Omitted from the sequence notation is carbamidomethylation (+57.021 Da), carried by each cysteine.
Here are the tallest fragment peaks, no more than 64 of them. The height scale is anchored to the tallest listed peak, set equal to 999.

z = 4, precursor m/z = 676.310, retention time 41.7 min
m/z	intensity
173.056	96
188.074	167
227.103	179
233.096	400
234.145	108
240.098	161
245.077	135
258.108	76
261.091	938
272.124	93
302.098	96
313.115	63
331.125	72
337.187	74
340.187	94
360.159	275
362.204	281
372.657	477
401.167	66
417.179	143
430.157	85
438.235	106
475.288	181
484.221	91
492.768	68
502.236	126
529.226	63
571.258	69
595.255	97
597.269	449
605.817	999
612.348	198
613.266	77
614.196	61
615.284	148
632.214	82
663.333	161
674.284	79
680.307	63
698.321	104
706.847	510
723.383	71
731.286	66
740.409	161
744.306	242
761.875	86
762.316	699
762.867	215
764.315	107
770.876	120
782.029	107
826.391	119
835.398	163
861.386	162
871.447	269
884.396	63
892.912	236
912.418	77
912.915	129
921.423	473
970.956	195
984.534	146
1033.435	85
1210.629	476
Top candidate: MEVGPTM(+15.99)VGDEQSDPELMQHLGASK
Estimated confidence: very strong
Observed mass: 2701.211 Da
Annotation: y2 +SK = 234.145 | y4 +GA = 362.204 | y5 +L = 475.288 | y6 +H = 612.348 | y7 +Q = 740.409 | y8 +M = 871.447 | y9 +L = 984.534 | y9^2+ = 492.768 | y11 +PE = 1210.629 | y11^2+ = 605.817 | y12^2+ +D = 663.333 | y13^2+ +S = 706.847 | y14^2+ +Q = 770.876 | y15^2+ +E = 835.398 | y16^2+ +D = 892.912 | y17^2+ +G = 921.423 | y18^2+ +V = 970.956 | b2 +ME = 261.091 | b3 +V = 360.159 | b4 +G = 417.179 | b6 +PT = 615.284 | b7 +M(+15.99) = 762.316 | b8 +V = 861.386 | b10 +GD = 1033.435 | y7-17 = 723.383 | y14-18^2+ = 761.875 | y15-18^2+ = 826.391 | y16-17^2+ = 884.396 | y17-18^2+ = 912.418 | y17-17^2+ = 912.915 | b6-18 = 597.269 | b7-64 = 698.321 | b7-18 = 744.306 | a2 = 233.096 | internal-GD = 173.056 | internal-PE = 227.103 | internal-EQ-18 = 240.098 | internal-DE = 245.077 | internal-EQ = 258.108 | internal-VGD = 272.124 | internal-GDE = 302.098 | internal-QSD-18 = 313.115 | internal-QSD = 331.125 | internal-PEL = 340.187 | internal-VGDE = 401.167 | internal-GDEQ = 430.157 | internal-ELMQ = 502.236

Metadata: The sample was sourced from Homo sapiens. The protease here was trypsin. The spectra were recorded with HCD fragmentation.